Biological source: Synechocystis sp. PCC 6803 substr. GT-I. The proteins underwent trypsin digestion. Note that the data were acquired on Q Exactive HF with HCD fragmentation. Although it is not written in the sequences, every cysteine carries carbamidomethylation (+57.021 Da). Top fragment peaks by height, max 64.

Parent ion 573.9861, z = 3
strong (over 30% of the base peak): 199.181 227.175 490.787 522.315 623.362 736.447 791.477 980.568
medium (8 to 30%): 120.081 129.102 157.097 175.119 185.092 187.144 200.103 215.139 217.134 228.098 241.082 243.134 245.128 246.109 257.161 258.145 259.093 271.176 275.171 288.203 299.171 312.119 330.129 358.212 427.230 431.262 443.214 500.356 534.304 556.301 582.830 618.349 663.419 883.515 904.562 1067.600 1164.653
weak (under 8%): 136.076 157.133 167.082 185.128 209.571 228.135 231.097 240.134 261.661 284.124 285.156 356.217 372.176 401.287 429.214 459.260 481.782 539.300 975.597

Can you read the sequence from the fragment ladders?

The precursor at m/z 573.9861, charge 3+, has a neutral mass of 1718.936 Da.

Start at 19.018 (water plus a proton) and follow the y series from the C-terminus:
y1 175.119: +156.101 = R
y2 288.203: +113.084 = L/I
y4 522.315: +234.112 = possibly A + Y, or F + S, or H + P
y5 623.362: +101.047 = T
y6 736.447: +113.085 = L/I
y7 883.515: +147.068 = F
y8 980.568: +97.053 = P
y9 1067.600: +87.032 = S
y10 1164.653: +97.053 = P
MH+ - last y ion: 555.29 = a gap (residues unknown)

Beginning at a proton (1.007), read the b ions from the N-terminus:
b2 227.175: +226.168 = a mass that would fit L/I + L/I
b3 356.217: +129.042 = E
b5 556.301: +200.084 = possibly A + E

That gives [226.168]E[200.084]PSPFLT[234.112]LR; these steps do not settle the rest. Read L as L or I.

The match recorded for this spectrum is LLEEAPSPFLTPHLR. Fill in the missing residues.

The gap of 226.168 is LL, calculated 226.168.
The gap of 200.084 is EA, calculated 200.080.
The gap of 234.112 is PH, calculated 234.112.
The whole peptide comes to 1718.936 Da, against 1718.936 measured.

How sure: confident, 99%
Peak assignments:
Imm-F 120.081
int PS-CO 157.097
int PS-H2O 167.082
y1 175.119
int PS 185.092
int LT-CO 187.144
a2 199.181
int LT 215.139
int PF-CO 217.134
b2 227.175
int EE-CO 231.097
int EE-H2O 241.082
int LE 243.134
int PF 245.128
int EE 259.093
y4^2+ 261.661
y2-NH3 271.176
y2 288.203
int EEA-H2O 312.119
int EEA 330.129
b3 356.217
int PFL 358.212
int LEE 372.176
int PSPF 429.214
int LEEA 443.214
int PFLT 459.260
y8-H2O^2+ 481.782
y8^2+ 490.787
y4 522.315
y9^2+ 534.304
b5 556.301
y10^2+ 582.830
y11^2+ 618.349
y5 623.362
y6 736.447
y7 883.515
y8 980.568
y9 1067.600
y10 1164.653